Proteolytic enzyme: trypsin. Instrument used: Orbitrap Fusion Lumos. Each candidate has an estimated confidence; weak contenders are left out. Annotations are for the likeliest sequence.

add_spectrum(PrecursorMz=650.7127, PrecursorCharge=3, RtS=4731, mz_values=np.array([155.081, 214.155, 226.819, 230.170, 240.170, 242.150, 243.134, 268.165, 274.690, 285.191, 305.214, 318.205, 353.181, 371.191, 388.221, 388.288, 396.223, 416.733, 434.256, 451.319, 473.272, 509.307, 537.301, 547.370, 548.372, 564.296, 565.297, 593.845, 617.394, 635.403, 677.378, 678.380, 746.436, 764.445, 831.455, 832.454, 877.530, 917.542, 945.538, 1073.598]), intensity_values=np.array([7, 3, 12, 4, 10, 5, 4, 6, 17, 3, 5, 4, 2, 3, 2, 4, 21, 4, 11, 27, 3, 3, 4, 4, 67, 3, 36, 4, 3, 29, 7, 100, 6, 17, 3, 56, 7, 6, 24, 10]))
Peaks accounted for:
451.319,y1 +K(tmtpro)
548.372,y2 +P
274.690,y2 2+
635.403,y3 +S
318.205,y3 2+
764.445,y4 +E
877.530,y5 +L
434.256,b1 +(tmtpro)-E
565.297,b2 +M
678.380,b3 +L
832.454,b5 +PG
945.538,b6 +I
1073.598,b7 +Q
617.394,y3-H2O
746.436,y4-H2O
537.301,a2
917.542,a6
155.081,int(PG)
214.155,int(IQ-CO)
242.150,int(IQ)
243.134,int(LE)
268.165,int(LPG)
353.181,int(QLE-H2O)
371.191,int(QLE)
396.223,int(PGIQ)
509.307,int(PGIQL)
305.214,cleaved tag
Peptide matches:
1) (tmtpro)-EMLPGIQLESPK(tmtpro) - 0.99
PTMs: a TMTpro tag on the N-terminus and a TMTpro tag on K12 | Chemical formula: C75[13C]14H150N16[15N]4O25S | Backbone bonds with an ion: 10 of 11 | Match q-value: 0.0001